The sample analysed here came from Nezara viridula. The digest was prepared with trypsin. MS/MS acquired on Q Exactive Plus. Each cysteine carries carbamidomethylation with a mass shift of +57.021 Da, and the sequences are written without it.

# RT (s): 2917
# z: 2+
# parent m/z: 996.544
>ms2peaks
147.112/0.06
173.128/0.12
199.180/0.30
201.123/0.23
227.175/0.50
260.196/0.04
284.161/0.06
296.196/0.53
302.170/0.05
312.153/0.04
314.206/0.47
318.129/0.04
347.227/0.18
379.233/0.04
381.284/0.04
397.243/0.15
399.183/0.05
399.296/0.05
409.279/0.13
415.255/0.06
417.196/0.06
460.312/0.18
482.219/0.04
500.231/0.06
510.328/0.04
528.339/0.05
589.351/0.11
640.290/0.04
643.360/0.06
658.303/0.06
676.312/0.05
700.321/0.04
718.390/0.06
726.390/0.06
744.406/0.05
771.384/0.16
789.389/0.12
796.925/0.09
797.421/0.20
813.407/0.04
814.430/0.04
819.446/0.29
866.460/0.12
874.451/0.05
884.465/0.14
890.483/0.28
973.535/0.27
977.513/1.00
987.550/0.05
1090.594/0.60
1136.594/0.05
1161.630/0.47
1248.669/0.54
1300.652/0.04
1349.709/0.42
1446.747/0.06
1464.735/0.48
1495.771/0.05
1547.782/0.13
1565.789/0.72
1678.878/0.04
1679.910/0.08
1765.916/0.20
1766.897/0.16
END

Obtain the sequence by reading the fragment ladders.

Precursor record: m/z 996.544 | charge 2+ | neutral mass 1991.073 Da.

The y series is read from the C-terminus and starts from water plus a proton (19.018):
y1 147.112: +128.094 = K
y2 260.196: +113.084 = L/I
y3 347.227: +87.031 = S
y4 460.312: +113.085 = L/I
y5 589.351: +129.039 = E
y6 718.390: +129.039 = E
y7 819.446: +101.056 = T
y8 890.483: +71.037 = A
y9 977.513: +87.030 = S
y10 1090.594: +113.081 = L/I
y11 1161.630: +71.036 = A
y12 1248.669: +87.039 = S
y13 1349.709: +101.040 = T
y14 1464.735: +115.026 = D
y15 1565.789: +101.054 = T
y16 1678.878: +113.089 = L/I
y17 1765.916: +87.038 = S
Delta (MH+ - last y): 226.16 = a mass that would fit L/I + L/I

b fragments, read from the N-terminus, starting with one proton (1.007):
b2 227.175: +226.168 = a mass that would fit L/I + L/I
b3 314.206: +87.031 = S
b5 528.339: +214.133 = a gap consistent with L/I + T
b6 643.360: +115.021 = D
b7 744.406: +101.046 = T

Reading, N- to C-terminus: <gap 226.168>SLTDTSALSATEELSLK (unresolved stretches are given as masses). L is written for L/I.

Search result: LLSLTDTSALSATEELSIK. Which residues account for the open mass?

- LL: calculated 226.168, observed 226.168
The whole peptide comes to 1991.067 Da, against 1991.073 measured.

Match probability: 99%
Annotation: [(147.112, "y1 +K"), (260.196, "y2 +I"), (347.227, "y3 +S"), (460.312, "y4 +L"), (589.351, "y5 +E"), (718.390, "y6 +E"), (819.446, "y7 +T"), (890.483, "y8 +A"), (977.513, "y9 +S"), (1090.594, "y10 +L"), (1161.630, "y11 +A"), (1248.669, "y12 +S"), (1349.709, "y13 +T"), (1464.735, "y14 +D"), (1565.789, "y15 +T"), (1678.878, "y16 +L"), (1765.916, "y17 +S"), (227.175, "b2 +LL"), (314.206, "b3 +S"), (528.339, "b5 +LT"), (643.360, "b6 +D"), (744.406, "b7 +T"), (1446.747, "y14-18"), (1547.782, "y15-18"), (874.451, "y17-18^2+"), (296.196, "b3-18"), (409.279, "b4-18"), (510.328, "b5-18"), (726.390, "b7-18"), (884.465, "b9-18"), (199.180, "a2"), (173.128, "int LS-28"), (201.123, "int LS"), (284.161, "int SLT-18"), (302.170, "int SLT"), (318.129, "int TDT"), (415.255, "int LSLT"), (417.196, "int SLTD")]